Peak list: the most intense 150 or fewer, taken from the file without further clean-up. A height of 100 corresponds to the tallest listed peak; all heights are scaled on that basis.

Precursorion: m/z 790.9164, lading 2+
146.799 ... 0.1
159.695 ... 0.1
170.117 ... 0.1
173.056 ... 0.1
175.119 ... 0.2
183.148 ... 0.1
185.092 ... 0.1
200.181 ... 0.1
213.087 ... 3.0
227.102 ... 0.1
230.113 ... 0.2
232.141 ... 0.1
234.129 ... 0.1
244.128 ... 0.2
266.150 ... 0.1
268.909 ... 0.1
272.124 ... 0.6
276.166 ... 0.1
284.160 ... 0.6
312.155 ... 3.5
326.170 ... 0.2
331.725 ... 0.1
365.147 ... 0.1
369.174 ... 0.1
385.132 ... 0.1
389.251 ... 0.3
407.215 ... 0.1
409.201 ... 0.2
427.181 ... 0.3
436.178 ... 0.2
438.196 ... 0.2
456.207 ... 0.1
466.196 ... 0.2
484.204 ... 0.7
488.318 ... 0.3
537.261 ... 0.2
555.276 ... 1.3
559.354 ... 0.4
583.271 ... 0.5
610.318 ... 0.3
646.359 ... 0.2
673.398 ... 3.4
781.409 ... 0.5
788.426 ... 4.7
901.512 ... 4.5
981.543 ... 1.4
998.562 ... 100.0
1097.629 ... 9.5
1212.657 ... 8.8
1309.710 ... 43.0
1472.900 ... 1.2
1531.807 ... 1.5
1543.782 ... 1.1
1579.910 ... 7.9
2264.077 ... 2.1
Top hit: DGVPDVPLDNAVLTR
Probability: 0.99
Mods: none
Calculated monoisotopic mass: 1579.8206 Da
Mass error: -1.5 ppm
Explained intensity: 92%
Protein match: non-specific serine/threonine protein kinase (LOC112285859, A0A2K1K5L6)
Position in protein: 339-353
Residues the ladder does not order: D1-G2
Ion assignments: 173.06: b2; 175.12: y1; 185.09: internal PD-CO; 213.09: internal PD; 244.13: a3; 272.12: b3; 276.17: y2; 312.16: internal VPD; 326.17: internal PLD; 369.17: b4; 389.25: y3; 456.21: a5; 466.20: b5-H2O; 484.20: b5; 488.32: y4; 555.28: a6; 559.35: y5; 583.27: b6; 610.32: internal PLDNAV; 646.36: y12-H2O++; 673.40: y6; 788.43: y7; 901.51: y8; 981.54: y9-NH3; 998.56: y9; 1097.63: y10; 1212.66: y11; 1309.71: y12

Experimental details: Organism: Physcomitrium patens. For digestion, trypsin was used. Spectra were acquired on LTQ Orbitrap Velos.